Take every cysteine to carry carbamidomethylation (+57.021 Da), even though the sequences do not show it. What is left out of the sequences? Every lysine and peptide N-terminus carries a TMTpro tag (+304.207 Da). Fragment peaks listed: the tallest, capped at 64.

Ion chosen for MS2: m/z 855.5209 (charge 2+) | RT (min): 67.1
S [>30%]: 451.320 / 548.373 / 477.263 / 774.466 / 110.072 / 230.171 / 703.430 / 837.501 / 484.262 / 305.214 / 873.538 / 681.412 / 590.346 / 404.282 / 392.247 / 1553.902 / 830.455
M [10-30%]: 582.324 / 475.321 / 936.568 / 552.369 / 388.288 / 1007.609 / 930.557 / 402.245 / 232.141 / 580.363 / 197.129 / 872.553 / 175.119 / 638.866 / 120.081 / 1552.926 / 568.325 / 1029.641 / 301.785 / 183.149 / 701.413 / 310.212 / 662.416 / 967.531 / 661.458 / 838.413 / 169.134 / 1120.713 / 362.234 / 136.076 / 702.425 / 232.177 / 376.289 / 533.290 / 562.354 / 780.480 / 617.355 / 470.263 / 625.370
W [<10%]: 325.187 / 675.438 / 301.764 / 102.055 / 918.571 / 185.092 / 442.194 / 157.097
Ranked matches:
  GDILAVGVTEK | 99%
Modified residues: only the fixed ones; Formula: C64[13C]14H134N14[15N]4O23; Monoisotopic mass: 1709.0220 Da; Mass error: +3.0 ppm; Bond coverage: 10 of 10; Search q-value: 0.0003; Measured neutral mass: 1709.027 Da; Order not fixed by the main ion series: none
Labelled peaks: 451.320 = y1, 580.363 = y2, 681.412 = y3, 780.480 = y4, 837.501 = y5, 936.568 = y6, 1007.609 = y7, 362.234 = b1, 477.263 = b2, 590.346 = b3, 703.430 = b4, 774.466 = b5, 873.538 = b6, 930.557 = b7, 562.354 = a3, 675.438 = a4, 102.055 = imm. E, 305.214 = whole tag

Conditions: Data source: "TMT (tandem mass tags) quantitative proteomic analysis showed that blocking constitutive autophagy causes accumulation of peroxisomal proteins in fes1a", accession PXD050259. Sample: Arabidopsis thaliana. Sample details: material: seedlings; medium: MS solid medium. Peptides were generated by digestion with trypsin. Instrument used: Q Exactive HF. Fragmentation used: HCD.